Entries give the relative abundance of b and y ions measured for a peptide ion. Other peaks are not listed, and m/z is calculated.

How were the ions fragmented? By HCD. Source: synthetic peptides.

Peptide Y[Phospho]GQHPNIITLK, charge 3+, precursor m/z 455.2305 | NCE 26
147.113:38 [y1]
260.197:13 [y2]
301.058:7 [b2]
361.245:45 [y3]
389.139:5 [b6²⁺]
399.758:27 [y7²⁺]
468.287:57 [y8²⁺]
474.329:38 [y4]
532.317:6 [y9²⁺]
560.827:100 [y10²⁺]
566.176:7 [b4]
587.413:6 [y5]
701.456:5 [y6]
777.272:37 [b6]
798.508:45 [y7]
890.356:25 [b7]

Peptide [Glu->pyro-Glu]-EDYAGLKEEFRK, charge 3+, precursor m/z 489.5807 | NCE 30
147.113:4 [y1]
225.645:2 [y3²⁺]
227.066:5 [b2]
290.166:2 [y4²⁺]
354.687:2 [y5²⁺]
390.130:24 [b3]
418.735:20 [y6²⁺]
450.282:7 [y3]
461.167:6 [b4]
475.277:13 [y7²⁺]
503.788:100 [y8²⁺]
518.188:6 [b5]
539.306:85 [y9²⁺]
579.325:6 [y4]
620.838:17 [y10²⁺]
660.815:2 [b11²⁺]
678.351:4 [y11²⁺]
708.367:16 [y5]
836.462:5 [y6]
888.410:1 [b8]

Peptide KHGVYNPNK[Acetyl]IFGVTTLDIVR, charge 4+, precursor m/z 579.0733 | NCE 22
175.119:3 [y1]
266.161:1 [b2]
274.187:11 [y2]
308.195:10 [y5²⁺]
350.182:2 [b6²⁺]
358.719:12 [y6²⁺]
360.858:2 [b9³⁺]
387.271:17 [y3]
398.552:3 [b10³⁺]
398.709:2 [b7²⁺]
409.243:27 [y7²⁺]
447.575:6 [b11³⁺]
455.730:6 [b8²⁺]
458.777:2 [y8²⁺]
466.582:15 [b12³⁺]
499.605:6 [b13³⁺]
502.298:99 [y4]
533.288:20 [b14³⁺]
540.783:40 [b9²⁺]
560.822:4 [y10²⁺]
597.325:38 [b10²⁺]
615.382:59 [y5]
670.859:22 [b11²⁺]
699.357:100 [b6]
702.417:2 [y12²⁺]
716.430:51 [y6]
748.904:83 [b13²⁺]
759.438:9 [y13²⁺]
799.428:25 [b14²⁺]
817.478:61 [y7]
849.952:12 [b15²⁺]
916.546:5 [y8]
964.007:6 [b17²⁺]
973.568:8 [y9]

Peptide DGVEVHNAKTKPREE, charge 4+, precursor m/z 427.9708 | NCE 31
173.056:21 [b2]
265.632:10 [y4²⁺]
272.124:5 [b3]
329.680:5 [y5²⁺]
351.177:3 [b10³⁺]
380.203:8 [y6²⁺]
403.883:90 [y10³⁺]
436.905:74 [y11³⁺]
444.251:8 [y7²⁺]
479.769:10 [y8²⁺]
479.920:87 [y12³⁺]
512.943:38 [y13³⁺]
530.257:100 [y4]
531.950:28 [y14³⁺]
536.791:54 [y9²⁺]
605.320:85 [y10²⁺]
654.855:41 [y11²⁺]
658.352:13 [y5]
719.376:41 [y12²⁺]
759.400:21 [y6]
887.495:3 [y7]
958.532:5 [y8]
1072.575:3 [y9]

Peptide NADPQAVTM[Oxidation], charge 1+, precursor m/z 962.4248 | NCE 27
166.053:2 [y1]
186.087:7 [b2]
267.101:12 [y2]
301.114:5 [b3]
366.169:4 [y3]
398.167:2 [b4]
437.206:10 [y4]
526.226:11 [b5]
565.265:3 [y5]
597.263:57 [b6]
662.318:75 [y6]
696.331:100 [b7]
777.345:8 [y7]
797.379:17 [b8]

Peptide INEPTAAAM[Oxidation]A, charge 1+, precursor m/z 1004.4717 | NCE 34
228.134:80 [b2]
237.090:100 [y2]
308.127:53 [y3]
357.177:75 [b3]
379.165:27 [y4]
450.202:32 [y5]
626.314:32 [b6]
648.302:82 [y7]
697.352:38 [b7]
768.389:22 [b8]

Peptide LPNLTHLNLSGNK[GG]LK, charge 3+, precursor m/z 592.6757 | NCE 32
147.113:24 [y1]
211.144:18 [b2]
260.197:15 [y2]
325.187:24 [b3]
337.203:3 [y5²⁺]
338.692:18 [b6²⁺]
380.719:5 [y6²⁺]
395.235:5 [b7²⁺]
452.256:35 [b8²⁺]
502.335:10 [y3]
552.314:52 [b10²⁺]
616.378:11 [y4]
619.354:27 [y10²⁺]
669.878:25 [y11²⁺]
673.399:53 [y5]
676.378:32 [b6]
726.420:31 [y12²⁺]
758.915:6 [b13²⁺]
760.431:100 [y6]
783.442:87 [y13²⁺]
831.968:96 [y14²⁺]
873.515:38 [y7]
903.505:15 [b8]
987.558:55 [y8]
1100.642:29 [y9]
1237.701:12 [y10]
1338.749:6 [y11]